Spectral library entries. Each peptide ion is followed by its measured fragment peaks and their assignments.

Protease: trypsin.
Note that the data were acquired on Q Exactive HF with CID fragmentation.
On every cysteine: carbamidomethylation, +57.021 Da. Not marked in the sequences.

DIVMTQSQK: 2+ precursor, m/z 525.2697
79.45 : 3;
79.85 : 3;
86.10 : 17 (immonium L/I);
99.74 : 5;
108.84 : 4;
112.60 : 4;
120.73 : 3;
128.11 : 4;
128.43 : 3;
129.10 : 3 (y1-H2O);
130.09 : 3 (y1-NH3);
151.14 : 3;
151.19 : 3;
155.12 : 4;
157.13 : 4;
165.63 : 3;
170.56 : 3;
173.53 : 2;
184.92 : 3;
198.39 : 8;
198.40 : 38;
200.17 : 3;
201.12 : 100 (a2);
203.12 : 6;
204.69 : 3;
229.12 : 39 (b2);
246.44 : 3;
258.15 : 4 (y2-NH3);
266.23 : 3;
268.69 : 4;
269.24 : 3;
272.34 : 3;
319.38 : 3;
321.54 : 4;
328.19 : 4 (b3);
328.21 : 3;
334.93 : 3;
337.88 : 6;
346.49 : 3;
355.86 : 4;
355.87 : 4;
362.20 : 19 (y3);
369.68 : 4;
383.20 : 3;
394.10 : 4;
394.11 : 3;
405.96 : 5;
405.97 : 9;
405.98 : 11;
405.99 : 4;
406.00 : 13;
406.02 : 13;
406.04 : 6;
406.10 : 3;
494.73 : 5;
549.73 : 3;
573.76 : 3;
591.31 : 21 (y5);
591.91 : 4;
605.97 : 3;
630.71 : 4;
650.93 : 3;
673.93 : 5;
704.34 : 6 (y6-H2O);
722.35 : 27 (y6);
724.03 : 3;
739.34 : 4;
758.84 : 4;
800.71 : 4;
817.46 : 4;
821.42 : 18 (y7);
958.43 : 4
ID confidence: firm, 98%